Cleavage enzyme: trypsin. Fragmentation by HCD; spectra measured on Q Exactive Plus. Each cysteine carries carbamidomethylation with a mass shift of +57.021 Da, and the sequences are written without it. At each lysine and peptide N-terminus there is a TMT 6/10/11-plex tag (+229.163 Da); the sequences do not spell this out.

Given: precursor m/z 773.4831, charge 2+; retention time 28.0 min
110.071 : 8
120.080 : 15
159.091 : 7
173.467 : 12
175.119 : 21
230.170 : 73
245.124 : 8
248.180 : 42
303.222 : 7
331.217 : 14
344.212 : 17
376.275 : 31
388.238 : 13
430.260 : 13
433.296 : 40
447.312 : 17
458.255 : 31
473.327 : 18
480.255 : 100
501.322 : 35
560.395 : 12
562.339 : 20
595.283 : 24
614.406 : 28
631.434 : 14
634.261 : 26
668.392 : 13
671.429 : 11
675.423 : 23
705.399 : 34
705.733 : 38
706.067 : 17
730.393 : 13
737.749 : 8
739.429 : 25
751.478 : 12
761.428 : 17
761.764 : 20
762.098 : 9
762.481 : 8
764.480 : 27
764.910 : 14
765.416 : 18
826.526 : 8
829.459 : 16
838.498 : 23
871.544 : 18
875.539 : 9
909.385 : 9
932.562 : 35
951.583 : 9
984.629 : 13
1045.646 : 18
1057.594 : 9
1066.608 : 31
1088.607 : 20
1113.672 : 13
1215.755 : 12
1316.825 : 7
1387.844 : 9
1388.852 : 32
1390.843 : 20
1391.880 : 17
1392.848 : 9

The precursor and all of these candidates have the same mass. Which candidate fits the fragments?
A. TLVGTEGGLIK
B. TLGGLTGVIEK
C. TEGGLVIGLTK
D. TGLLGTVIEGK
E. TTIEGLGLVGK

D; TGLLGTVIEGK. Looking at matched b and y ions, we get 4 for A, 7 for B, 3 for C, 16 for D and 6 for E.

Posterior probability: 99%
Annotated peaks: y(1) (376.275), y(2) (433.296), y(3) (562.339), y(4) (675.423), y(6) (875.539), y(7) (932.562), y(8) (1045.646), y(10) (1215.755), b(1) (331.217), b(2) (388.238), b(3) (501.322), b(4) (614.406), b(5) (671.429), b(7) (871.544), b(8) (984.629), b(9) (1113.672), a(1) (303.222), a(3) (473.327), prec-H2O++ (764.480), tag ion (230.170)